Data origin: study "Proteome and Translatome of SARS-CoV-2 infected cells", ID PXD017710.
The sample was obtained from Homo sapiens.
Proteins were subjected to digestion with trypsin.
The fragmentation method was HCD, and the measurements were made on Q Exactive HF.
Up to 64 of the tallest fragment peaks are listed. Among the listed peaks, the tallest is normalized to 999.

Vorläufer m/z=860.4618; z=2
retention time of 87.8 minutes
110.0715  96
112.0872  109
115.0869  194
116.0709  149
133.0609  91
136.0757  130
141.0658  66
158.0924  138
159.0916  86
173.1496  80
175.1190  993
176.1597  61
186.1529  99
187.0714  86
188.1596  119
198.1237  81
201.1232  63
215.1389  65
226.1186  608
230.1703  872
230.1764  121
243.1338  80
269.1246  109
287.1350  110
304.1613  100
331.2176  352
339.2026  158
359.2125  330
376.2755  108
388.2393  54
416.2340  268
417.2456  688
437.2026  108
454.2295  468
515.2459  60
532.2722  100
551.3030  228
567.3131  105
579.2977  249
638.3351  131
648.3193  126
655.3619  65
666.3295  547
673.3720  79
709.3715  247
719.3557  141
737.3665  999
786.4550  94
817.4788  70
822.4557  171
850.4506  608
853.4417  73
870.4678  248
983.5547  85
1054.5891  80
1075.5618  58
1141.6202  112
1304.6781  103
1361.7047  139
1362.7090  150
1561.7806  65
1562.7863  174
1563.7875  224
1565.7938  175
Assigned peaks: 175.12 = y1, 304.16 = y2, 417.25 = y3, 532.27 = y4, 870.47 = y7, 983.55 = y8, 1054.59 = y9, 1141.62 = y10, 1304.68 = y11, 1361.70 = y12, 359.21 = b1, 416.23 = b2, 579.30 = b3, 666.33 = b4, 737.37 = b5, 850.45 = b6, 1075.56 = b8, 158.09 = y1-NH3, 287.14 = y2-NH3, 515.25 = y4-NH3, 853.44 = y7-NH3, 648.32 = b4-H2O, 719.36 = b5-H2O, 331.22 = a1, 388.24 = a2, 551.30 = a3, 638.34 = a4, 709.37 = a5, 822.46 = a6, 198.12 = int. PQ-CO, 215.14 = int. IE-CO, 226.12 = int. PQ, 243.13 = int. IE, 339.20 = int. LPQ, 454.23 = int. PQLD, 567.31 = int. PQLDI, 112.09 = imm(R-NH3), 136.08 = imm(Y), 230.17 = cleaved tag, 1362.71 = y12 isotope
Possible sequences:
1. [TMT6plex]-EGYSALPQLDIER (prob. 0.99)
Mods: a TMT 6/10/11-plex tag on the N-terminus | Monoisotopic mass: 1718.9042 Da | Explained intensity: 80% | Bond coverage: 11 of 12 | Source protein: Serine--tRNA ligase, mitochondrial (SARS2, Q9NP81) | Order not fixed by the main ion series: P7-Q8